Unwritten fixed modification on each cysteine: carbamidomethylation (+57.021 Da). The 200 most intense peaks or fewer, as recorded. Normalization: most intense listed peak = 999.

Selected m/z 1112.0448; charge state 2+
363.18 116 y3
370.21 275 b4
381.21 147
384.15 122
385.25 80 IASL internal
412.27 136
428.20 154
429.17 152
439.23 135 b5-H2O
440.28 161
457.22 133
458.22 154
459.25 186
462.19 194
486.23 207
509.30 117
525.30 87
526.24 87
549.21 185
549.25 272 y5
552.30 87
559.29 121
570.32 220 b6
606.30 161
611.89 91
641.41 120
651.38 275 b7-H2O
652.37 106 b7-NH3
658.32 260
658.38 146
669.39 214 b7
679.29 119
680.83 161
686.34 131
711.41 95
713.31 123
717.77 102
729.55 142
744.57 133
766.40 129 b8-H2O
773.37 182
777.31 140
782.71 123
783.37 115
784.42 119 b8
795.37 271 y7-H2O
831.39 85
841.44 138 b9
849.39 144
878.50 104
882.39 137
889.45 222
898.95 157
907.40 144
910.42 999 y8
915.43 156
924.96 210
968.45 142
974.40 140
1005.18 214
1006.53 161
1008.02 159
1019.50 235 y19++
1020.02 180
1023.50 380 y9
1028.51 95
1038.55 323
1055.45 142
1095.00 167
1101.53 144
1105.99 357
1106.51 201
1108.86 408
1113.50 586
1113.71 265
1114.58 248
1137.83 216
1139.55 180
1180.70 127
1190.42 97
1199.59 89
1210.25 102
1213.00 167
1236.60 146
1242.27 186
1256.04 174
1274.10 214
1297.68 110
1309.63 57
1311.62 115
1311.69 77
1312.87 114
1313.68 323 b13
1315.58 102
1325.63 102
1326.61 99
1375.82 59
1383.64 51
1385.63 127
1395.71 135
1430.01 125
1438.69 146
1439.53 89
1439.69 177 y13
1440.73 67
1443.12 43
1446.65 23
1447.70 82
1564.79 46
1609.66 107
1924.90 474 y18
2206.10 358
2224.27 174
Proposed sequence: ANIASLVDGPFDLPTYGESEK (high, 99%)
Modifications: none; Monoisotopic mass: 2222.0743 Da; Explained intensity: 26%; Cleavages seen: 11 of 20; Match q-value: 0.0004; Protein: Dynein, axonemal, heavy chain 6 (Dnah6, E9Q0B6); Protein positions: 397-417; Protein's organism: Mus musculus

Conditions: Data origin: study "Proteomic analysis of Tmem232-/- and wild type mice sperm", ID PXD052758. The sample analysed here came from Mus musculus. Conditions of this sample: material: sperm from caudal epididymis; time: 8 weeks old; multiplexed genotypes: Tmem232 knockout and wild type. enzyme=trypsin. The instrument was timsTOF Pro. Note that fragments of known charge are reported as if singly charged.